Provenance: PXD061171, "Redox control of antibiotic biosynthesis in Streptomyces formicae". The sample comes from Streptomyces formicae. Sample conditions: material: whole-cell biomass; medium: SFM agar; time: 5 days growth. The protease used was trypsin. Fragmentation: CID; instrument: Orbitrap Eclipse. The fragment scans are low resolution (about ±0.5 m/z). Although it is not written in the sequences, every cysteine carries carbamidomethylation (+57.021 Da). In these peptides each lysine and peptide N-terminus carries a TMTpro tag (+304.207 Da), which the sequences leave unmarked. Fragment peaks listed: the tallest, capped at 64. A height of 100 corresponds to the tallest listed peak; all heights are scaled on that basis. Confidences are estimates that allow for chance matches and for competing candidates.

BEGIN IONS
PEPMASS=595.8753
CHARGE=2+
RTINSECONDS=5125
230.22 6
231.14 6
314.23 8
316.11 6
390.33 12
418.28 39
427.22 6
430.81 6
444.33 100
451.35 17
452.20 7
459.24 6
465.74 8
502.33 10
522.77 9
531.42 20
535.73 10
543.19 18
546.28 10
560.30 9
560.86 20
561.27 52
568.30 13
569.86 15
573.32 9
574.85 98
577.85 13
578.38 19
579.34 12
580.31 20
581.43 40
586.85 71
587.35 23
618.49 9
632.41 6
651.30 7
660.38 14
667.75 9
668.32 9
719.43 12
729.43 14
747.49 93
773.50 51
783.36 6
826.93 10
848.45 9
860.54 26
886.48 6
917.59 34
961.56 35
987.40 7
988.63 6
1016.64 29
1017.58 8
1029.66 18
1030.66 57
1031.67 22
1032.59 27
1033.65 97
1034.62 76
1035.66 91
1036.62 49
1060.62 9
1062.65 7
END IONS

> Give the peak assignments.
  444.33 y4
  573.32 y5
  660.38 y6
  773.50 y7
  418.28 b1
  531.42 b2
  618.49 b3
  747.49 b4
  860.54 b5
  917.59 b6
  1016.64 b7
  314.23 y3-NH3
  427.22 y4-NH3
  729.43 b4-H2O
  390.33 a1
  586.85 precursor-H2O(2+)
  1017.58 b7 iso1

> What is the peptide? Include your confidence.
ILSELGVR, very strong